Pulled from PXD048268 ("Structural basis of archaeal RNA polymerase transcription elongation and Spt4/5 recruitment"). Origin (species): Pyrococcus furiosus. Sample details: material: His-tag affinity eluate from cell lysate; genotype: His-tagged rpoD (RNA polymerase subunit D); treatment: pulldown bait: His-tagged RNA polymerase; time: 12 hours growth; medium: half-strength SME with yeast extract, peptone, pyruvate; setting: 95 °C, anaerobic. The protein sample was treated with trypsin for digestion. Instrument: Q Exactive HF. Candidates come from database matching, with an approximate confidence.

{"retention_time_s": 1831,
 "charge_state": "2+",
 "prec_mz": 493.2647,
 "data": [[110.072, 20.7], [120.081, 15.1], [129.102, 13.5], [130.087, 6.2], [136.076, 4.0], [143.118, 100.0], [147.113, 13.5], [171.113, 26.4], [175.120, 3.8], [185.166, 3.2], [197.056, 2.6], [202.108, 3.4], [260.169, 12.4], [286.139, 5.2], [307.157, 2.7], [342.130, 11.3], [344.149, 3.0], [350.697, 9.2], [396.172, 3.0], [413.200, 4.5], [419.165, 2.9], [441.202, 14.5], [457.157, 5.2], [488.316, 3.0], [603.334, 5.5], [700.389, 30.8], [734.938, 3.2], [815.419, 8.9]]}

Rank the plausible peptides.
GLDPDEVLK 0.99

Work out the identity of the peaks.
- 143.118: a2
- 700.389: y6
- 171.113: b2
- 441.202: int. LDPD
- 129.102: y1-H2O
- 147.113: y1
- 342.130: int. PDE
- 350.697: y6 2+
- 815.419: y7
- 130.087: y1-NH3
- 603.334: y5
- 457.157: int. DPDE
- 286.139: b3
- 344.149: int. DEV
- 488.316: y4

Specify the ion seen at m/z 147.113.
The identity of the m/z 147.113 peak is y1: the last residue (K), charge 1+.

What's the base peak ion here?
Peak m/z 143.118 -> a2: the first 2 residues (GL), charge 1+, minus CO.

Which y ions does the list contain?
y1, y4, y5, y6 and y7.